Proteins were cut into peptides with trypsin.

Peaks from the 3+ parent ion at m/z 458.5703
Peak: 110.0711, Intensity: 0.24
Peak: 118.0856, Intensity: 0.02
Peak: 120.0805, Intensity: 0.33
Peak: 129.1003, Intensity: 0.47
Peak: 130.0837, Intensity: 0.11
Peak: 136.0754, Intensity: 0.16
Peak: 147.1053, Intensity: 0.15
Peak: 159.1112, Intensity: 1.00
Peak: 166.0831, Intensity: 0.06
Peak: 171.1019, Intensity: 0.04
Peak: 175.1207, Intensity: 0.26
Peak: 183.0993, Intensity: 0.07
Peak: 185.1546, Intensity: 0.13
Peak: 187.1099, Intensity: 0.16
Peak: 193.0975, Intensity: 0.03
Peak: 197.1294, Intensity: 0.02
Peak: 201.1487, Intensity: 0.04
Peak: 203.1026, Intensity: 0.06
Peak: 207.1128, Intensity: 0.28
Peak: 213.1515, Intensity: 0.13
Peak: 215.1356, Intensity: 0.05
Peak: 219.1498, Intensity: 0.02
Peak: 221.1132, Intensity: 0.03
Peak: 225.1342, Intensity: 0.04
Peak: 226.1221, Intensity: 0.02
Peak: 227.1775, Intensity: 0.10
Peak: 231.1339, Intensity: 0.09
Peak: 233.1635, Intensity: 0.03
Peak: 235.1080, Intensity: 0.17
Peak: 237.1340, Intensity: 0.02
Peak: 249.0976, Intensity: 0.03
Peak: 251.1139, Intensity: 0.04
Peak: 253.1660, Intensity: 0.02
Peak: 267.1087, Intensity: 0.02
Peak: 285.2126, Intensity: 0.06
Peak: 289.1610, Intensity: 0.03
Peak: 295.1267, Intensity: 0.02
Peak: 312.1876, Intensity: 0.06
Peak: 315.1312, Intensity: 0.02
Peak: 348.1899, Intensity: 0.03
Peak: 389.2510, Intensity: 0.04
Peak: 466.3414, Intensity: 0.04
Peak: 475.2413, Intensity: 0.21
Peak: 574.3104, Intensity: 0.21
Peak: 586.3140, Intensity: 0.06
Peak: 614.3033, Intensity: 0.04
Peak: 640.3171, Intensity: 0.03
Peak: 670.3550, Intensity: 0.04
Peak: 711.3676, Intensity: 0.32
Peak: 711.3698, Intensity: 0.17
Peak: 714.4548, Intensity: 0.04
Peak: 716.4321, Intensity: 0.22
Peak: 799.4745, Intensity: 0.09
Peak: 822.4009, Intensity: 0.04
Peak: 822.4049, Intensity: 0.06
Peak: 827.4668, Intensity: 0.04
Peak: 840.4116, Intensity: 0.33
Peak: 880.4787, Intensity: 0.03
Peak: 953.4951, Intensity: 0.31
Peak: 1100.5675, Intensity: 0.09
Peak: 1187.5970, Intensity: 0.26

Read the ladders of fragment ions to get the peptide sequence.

Given a precursor m/z of 458.5703 and a charge of 3+, the neutral mass equals 1372.689 Da.

From the C-terminus, the y series, with water plus one proton (19.018) as its origin:
y1 175.1207: +156.1029 = R
y3 475.2413: +300.1206 = a gap, perhaps H + Y, or N + W
y4 574.3104: +99.0691 = V
y5 711.3676: +137.0572 = H
y6 840.4116: +129.0440 = E
y7 953.4951: +113.0835 = L/I
y8 1100.5675: +147.0724 = F
y9 1187.5970: +87.0295 = S
MH+ - last y ion: 186.10 = a gap, perhaps S + V

Partial sequence: [186.10]SFLEHV[300.1206]R. L is written for L/I.

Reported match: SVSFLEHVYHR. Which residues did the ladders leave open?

186.10 = SV (calculated 186.100)
300.1206 = YH (calculated 300.122)
Whole peptide: calculated 1372.689 Da, measured 1372.689.

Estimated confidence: 0.99
Labelled peaks: 110.07 imm H; 120.08 imm F; 136.08 imm Y; 159.11 a2; 175.12 y1; 187.11 b2; 207.11 int SF-CO; 235.11 int SF; 237.13 int HV; 249.10 int EH-H2O; 267.11 int EH; 348.19 int SFL; 475.24 y3; 574.31 y4; 711.37 y5; 822.40 y6-H2O; 840.41 y6; 953.50 y7; 1100.57 y8; 1187.60 y9